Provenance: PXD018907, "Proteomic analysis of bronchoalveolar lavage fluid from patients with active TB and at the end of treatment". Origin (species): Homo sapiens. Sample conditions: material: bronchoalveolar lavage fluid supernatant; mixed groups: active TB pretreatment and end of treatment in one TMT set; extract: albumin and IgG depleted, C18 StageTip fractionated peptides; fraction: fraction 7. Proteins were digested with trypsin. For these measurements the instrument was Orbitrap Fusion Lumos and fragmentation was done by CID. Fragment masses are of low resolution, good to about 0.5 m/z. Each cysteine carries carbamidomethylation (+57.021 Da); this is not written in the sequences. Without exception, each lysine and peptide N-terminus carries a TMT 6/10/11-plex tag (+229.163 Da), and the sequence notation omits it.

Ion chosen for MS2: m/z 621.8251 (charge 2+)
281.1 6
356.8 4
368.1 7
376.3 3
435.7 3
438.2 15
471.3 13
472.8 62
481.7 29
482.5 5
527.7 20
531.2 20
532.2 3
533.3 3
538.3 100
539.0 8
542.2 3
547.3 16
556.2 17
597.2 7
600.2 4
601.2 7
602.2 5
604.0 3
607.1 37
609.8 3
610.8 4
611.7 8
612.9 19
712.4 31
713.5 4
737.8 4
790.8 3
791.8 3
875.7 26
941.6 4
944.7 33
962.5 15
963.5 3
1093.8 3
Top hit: ALQAVYSMM (prob. 99%)
Modified residues: only the fixed ones
Calculated mass: 1241.6351 Da
Error: +0.4 ppm
Explained intensity: 24%
Backbone bonds with an ion: 4 of 8
Organism: Homo sapiens
Measured neutral mass: 1241.636 Da
Specificity: one end was not made by the enzyme
Peak labels: y2 at 281.1; y3 at 368.1; y4 at 531.2; y4 13C at 532.2; b3 at 542.2; parent-H2O++ at 612.9; b5 at 712.4; b5 13C at 713.5; b6 at 875.7; b7 at 962.5; b7 13C at 963.5